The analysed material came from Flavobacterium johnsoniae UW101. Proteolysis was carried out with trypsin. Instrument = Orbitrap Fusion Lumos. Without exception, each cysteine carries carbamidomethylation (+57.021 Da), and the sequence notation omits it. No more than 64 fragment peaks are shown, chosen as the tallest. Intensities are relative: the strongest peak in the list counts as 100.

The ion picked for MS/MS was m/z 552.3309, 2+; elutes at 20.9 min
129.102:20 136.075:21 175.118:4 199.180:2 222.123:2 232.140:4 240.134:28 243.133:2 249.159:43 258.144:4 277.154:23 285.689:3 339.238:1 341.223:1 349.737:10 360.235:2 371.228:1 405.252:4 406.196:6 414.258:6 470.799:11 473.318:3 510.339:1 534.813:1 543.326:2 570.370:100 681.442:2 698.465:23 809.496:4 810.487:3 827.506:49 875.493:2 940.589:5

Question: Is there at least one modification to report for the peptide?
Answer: Nope.

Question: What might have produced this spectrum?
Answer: YLEKPLKGR
Probability: 0.99

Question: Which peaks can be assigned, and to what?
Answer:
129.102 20 unknown
136.075 21 immonium Y
175.118 4 y(1)
199.180 2 unknown
222.123 2 unknown
232.140 4 y(2)
240.134 28 internal EK-H2O
243.133 2 internal LE
249.159 43 a(2)
258.144 4 internal EK
277.154 23 b(2)
285.689 3 y(5)^2+
339.238 1 internal KPL
341.223 1 y(6)-NH3^2+
349.737 10 y(6)^2+
360.235 2 y(3)
371.228 1 internal LEK
405.252 4 y(7)-H2O^2+
406.196 6 b(3)
414.258 6 y(7)^2+
470.799 11 y(8)^2+
473.318 3 y(4)
510.339 1 unknown
534.813 1 unknown
543.326 2 precursor-H2O^2+
570.370 100 y(5)
681.442 2 y(6)-NH3
698.465 23 y(6)
809.496 4 y(7)-H2O
810.487 3 y(7)-NH3
827.506 49 y(7)
875.493 2 unknown
940.589 5 y(8)

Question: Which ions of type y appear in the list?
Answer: y1, y2, y3, y4, y5, y6, y7 and y8.

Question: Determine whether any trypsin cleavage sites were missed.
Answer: 1 (after K7).

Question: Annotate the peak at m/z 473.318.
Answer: The identity of the m/z 473.318 peak is y(4): the last 4 residues (LKGR), charge 1+.

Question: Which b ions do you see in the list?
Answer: b2 and b3.